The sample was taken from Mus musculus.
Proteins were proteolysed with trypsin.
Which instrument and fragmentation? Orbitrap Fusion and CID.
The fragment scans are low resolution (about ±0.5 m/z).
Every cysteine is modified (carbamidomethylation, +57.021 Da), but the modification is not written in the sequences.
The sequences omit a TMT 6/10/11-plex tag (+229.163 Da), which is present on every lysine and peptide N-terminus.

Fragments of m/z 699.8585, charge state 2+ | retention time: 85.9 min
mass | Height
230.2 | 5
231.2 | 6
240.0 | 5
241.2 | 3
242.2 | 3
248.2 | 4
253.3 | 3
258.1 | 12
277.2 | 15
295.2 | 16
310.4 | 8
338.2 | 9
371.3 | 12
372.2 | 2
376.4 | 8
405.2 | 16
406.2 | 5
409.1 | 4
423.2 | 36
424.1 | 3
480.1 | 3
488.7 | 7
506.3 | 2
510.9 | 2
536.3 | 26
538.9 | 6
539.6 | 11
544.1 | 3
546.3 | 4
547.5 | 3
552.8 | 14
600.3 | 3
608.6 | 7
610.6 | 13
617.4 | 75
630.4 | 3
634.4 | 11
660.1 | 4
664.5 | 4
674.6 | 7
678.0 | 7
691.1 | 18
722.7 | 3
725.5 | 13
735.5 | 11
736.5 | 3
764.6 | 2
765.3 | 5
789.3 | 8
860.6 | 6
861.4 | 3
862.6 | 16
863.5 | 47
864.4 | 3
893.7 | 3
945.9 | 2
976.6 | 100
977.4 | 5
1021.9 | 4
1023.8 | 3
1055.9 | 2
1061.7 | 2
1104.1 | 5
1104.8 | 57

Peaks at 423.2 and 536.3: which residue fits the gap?
The gap is 113.1, which matches leucine or isoleucine (L/I), residue mass 113.1.

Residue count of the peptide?
The peptide has 9 residues.

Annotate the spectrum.
295.2 [y_2], 423.2 [y_3], 536.3 [y_4], 664.5 [y_5], 506.3 [b_2], 634.4 [b_3], 735.5 [b_4], 863.5 [b_5], 976.6 [b_6], 1104.8 [b_7], 277.2 [y_2-H2O], 405.2 [y_3-H2O], 617.4 [b_3-NH3], 691.1 [p-H2O^2+], 424.1 [y_3 isotope], 736.5 [b_4 isotope], 864.4 [b_5 isotope]

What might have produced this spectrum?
{"FEQTQIQEF": 0.99}

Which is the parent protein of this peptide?
Myosin regulatory light chain 2, ventricular/cardiac muscle isoform (Myl2, P51667), residues 21 to 29; the same sequence is also encoded elsewhere (other genes: 1).

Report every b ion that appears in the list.
b2, b3, b4, b5, b6 and b7.

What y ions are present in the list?
y2, y3, y4 and y5.